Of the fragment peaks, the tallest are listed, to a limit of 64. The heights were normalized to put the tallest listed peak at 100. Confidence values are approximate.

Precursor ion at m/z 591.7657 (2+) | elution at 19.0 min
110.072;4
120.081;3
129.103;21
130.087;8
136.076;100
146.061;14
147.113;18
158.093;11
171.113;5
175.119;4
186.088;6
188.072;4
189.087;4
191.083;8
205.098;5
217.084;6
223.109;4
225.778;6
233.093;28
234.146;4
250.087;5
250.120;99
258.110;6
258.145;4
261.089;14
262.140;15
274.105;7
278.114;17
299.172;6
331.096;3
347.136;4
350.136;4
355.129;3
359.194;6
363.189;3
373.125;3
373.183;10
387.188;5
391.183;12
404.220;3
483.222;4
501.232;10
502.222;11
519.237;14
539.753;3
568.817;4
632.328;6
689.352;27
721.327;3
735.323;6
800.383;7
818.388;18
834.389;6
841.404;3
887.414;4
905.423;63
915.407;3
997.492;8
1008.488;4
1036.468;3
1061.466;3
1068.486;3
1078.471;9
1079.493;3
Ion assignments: y1 +K 147.113, y2 +D 262.140, y3 +E 391.183, y4 +Q 519.237, y5 +L 632.328, y6 +G 689.352, y7 +E 818.388, y8 +S 905.423, y9 +Y 1068.486, b2 +NY 278.114, y1-18 129.103, y1-17 130.087, y4-18 501.232, y7-18 800.383, y8-18 887.414, b2-17 261.089, b3-18 347.136, a2 250.120, int(GL) 171.113, int(SE-28) 189.087, int(SE) 217.084, int(QE) 258.110, int(SEG) 274.105, int(GLQ) 299.172, int(SEGL) 387.188, immonium Y 136.076
Call: NYSEGLQEDK
Confidence in the match: confident, 99%
Not ruled out: none close
PTMs: none | Formula: C49H75N13O21 | Calculated monoisotopic mass: 1181.5200 Da | Share of listed intensity explained: 70% | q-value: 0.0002

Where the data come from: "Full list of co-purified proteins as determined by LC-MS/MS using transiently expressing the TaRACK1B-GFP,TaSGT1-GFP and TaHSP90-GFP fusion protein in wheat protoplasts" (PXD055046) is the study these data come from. The sample was taken from Triticum aestivum. Sample conditions: material: protoplasts; genotype: transient expression of TaSGT1-GFP; treatment: bait TaSGT1-GFP; time: 16 h after transfection; extract: immunoprecipitation eluate. Digest: trypsin. Ion dissociation was performed by HCD.